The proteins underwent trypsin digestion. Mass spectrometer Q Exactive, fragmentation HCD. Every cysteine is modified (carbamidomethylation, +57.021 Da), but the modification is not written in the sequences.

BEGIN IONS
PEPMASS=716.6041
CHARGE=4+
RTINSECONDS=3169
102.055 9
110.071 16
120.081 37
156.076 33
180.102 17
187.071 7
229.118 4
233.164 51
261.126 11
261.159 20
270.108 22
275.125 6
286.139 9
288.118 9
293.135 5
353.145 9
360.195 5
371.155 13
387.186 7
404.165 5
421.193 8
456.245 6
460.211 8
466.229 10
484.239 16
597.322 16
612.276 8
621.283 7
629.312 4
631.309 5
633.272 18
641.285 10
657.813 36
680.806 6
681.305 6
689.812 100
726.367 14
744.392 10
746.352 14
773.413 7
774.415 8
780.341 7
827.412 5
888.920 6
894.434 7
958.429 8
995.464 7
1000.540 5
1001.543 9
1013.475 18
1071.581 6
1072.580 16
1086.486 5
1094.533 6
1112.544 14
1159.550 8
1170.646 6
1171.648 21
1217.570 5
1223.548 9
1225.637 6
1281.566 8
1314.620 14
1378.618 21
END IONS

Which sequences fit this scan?
IFPGDTILETGEVIPPM(ox)KEFPDQHH
ID confidence: very high

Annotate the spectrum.
  102.055 immonium E
  110.071 immonium H
  120.081 immonium F
  156.076 y1
  187.071 internal-GE
  229.118 internal-EV
  233.164 a2
  261.159 b2
  270.108 internal-PGD
  275.125 y2-H2O
  286.139 internal-GEV
  288.118 internal-ETG
  293.135 y2
  371.155 internal-PGDT
  387.186 internal-GDTI
  404.165 y3-NH3
  421.193 y3
  460.211 y11^3+
  484.239 internal-PGDTI
  597.322 internal-PGDTIL
  631.309 b6
  633.272 y5
  641.285 y10^2+
  657.813 y11-CH4SO^2+
  680.806 y11-H2O^2+
  681.305 y11-NH3^2+
  689.812 y11^2+
  744.392 b7
  746.352 y12^2+
  780.341 y6
  888.920 y15^2+
  1217.570 y10-CH4SO
  1281.566 y10
  1314.620 y11-CH4SO
  1378.618 y11

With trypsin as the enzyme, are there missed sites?
1 altogether: after K18.

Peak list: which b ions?
b2, b6 and b7.

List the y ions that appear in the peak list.
y1, y2, y3, y5, y6, y10, y11, y12 and y15.

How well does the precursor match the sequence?
By calculation the m/z is 716.6047, which means an error of -0.9 ppm.